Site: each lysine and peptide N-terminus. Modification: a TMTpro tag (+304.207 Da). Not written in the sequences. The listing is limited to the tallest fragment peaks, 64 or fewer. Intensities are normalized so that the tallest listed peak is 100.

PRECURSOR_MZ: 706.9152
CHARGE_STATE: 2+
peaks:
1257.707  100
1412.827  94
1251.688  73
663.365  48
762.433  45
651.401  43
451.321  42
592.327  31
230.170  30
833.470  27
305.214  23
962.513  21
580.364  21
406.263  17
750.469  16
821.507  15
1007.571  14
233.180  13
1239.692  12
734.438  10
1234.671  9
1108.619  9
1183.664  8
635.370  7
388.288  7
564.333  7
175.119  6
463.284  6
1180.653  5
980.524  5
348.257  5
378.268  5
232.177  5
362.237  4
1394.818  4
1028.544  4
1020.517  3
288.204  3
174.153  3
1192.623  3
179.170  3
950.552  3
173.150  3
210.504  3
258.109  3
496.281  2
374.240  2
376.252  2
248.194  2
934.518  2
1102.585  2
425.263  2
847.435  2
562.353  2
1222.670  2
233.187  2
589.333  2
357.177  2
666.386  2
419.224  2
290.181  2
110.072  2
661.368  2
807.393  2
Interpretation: TGEAVAEK
Confidence: confident
Explained intensity: 59%
Bond coverage: 7 of 7
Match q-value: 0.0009
Taxon: Homo sapiens
Precursor neutral mass: 1411.816 Da
Fragment assignments:
mz,ion
258.109,int. GEA
305.214,whole tag
357.177,int. GEAV
378.268,a(1)+
406.263,b(1)+
451.321,y(1)+
463.284,b(2)+
562.353,y(2)-H2O+
564.333,a(3)+
580.364,y(2)+
592.327,b(3)+
635.370,a(4)+
651.401,y(3)+
663.365,b(4)+
734.438,a(5)+
750.469,y(4)+
762.433,b(5)+
821.507,y(5)+
833.470,b(6)+
934.518,a(7)+
950.552,y(6)+
962.513,b(7)+
1007.571,y(7)+
1412.827,p+

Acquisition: This sample is of Homo sapiens origin. Proteolytic enzyme: trypsin. The data come from Q Exactive HF-X. The software merged each recognised isotope cluster into one peak at charge 1.